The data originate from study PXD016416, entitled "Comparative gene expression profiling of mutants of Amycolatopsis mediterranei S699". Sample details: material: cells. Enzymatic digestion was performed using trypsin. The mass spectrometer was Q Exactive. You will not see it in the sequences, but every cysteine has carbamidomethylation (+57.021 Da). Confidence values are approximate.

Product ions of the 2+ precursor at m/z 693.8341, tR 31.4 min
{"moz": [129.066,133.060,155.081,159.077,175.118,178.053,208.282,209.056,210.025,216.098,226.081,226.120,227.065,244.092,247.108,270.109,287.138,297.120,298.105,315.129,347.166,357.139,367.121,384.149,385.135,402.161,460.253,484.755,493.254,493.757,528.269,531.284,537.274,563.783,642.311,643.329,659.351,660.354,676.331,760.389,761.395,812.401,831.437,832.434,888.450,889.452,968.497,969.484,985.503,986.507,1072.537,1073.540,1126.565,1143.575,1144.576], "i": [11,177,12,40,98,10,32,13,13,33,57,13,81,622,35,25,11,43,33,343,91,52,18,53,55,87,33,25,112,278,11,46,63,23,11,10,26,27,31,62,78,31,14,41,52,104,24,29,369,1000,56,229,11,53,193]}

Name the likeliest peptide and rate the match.
DQASPGATQAIGDR
Estimated confidence: 0.99

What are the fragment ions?
175.118: y1; 347.166: y3; 460.253: y4; 531.284: y5; 659.351: y6; 760.389: y7; 831.437: y8; 888.450: y9; 985.503: y10; 493.254: y10 2+; 1072.537: y11; 1143.575: y12; 244.092: b2; 315.129: b3; 402.161: b4; 226.081: b2-H2O; 227.065: b2-NH3; 297.120: b3-H2O; 298.105: b3-NH3; 384.149: b4-H2O; 385.135: b4-NH3; 216.098: a2; 287.138: a3; 129.066: int. GA; 155.081: int. PG; 159.077: int. AS; 226.120: int. PGA

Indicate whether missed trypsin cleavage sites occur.
None.